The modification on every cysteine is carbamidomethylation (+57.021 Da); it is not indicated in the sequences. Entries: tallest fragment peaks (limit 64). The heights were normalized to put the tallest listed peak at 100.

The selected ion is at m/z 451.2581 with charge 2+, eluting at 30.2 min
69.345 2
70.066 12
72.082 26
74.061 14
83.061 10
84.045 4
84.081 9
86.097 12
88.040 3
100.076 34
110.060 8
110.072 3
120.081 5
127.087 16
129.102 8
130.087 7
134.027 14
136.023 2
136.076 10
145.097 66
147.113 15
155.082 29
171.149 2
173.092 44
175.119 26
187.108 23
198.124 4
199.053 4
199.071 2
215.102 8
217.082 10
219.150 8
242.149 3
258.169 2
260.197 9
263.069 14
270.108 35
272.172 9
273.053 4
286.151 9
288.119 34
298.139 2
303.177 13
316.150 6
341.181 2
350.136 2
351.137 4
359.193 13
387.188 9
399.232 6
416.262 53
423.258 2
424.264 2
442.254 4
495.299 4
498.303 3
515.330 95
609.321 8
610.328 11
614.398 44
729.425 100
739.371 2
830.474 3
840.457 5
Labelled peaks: 729.425 is y(6), 515.330 is y(4), 145.097 is a(2), 416.262 is y(3), 173.092 is b(2), 614.398 is y(5), 270.108 is b(3)-H2O, 288.119 is b(3), 155.082 is b(2)-H2O, 175.119 is y(1), 72.082 is imm. V, 187.108 is internal DV-CO, 74.061 is imm. T, 303.177 is y(2), 359.193 is a(4), 86.097 is imm. L/I, 217.082 is internal TD, 387.188 is b(4), 286.151 is y(2)-NH3, 215.102 is internal DV, 316.150 is internal TDV, 399.232 is y(3)-NH3, 442.254 is p-H2O 2+, 84.045 is imm. Q-NH3, 830.474 is y(7), 88.040 is imm. D, 498.303 is y(4)-NH3, 242.149 is internal LQ, 199.071 is internal TD-H2O, 258.169 is y(4) 2+, 298.139 is internal TDV-H2O
Best hit: ATDVVLQR
Posterior probability: 0.99
Monoisotopic mass: 900.5029 Da
Intensity explained: 74%
Bond coverage: 7 of 7
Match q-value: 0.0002
From protein: Single-stranded DNA-binding protein (ssb, A0ABX6EFI9)
Order not shown by the fragments: none

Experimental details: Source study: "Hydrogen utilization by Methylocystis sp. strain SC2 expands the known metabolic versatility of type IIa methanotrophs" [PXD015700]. The sample analysed here came from Methylocystis hydrogenophila. Conditions of this sample: strain: SC2; material: cells. The proteins underwent trypsin digestion. The instrument in this experiment was Q Exactive.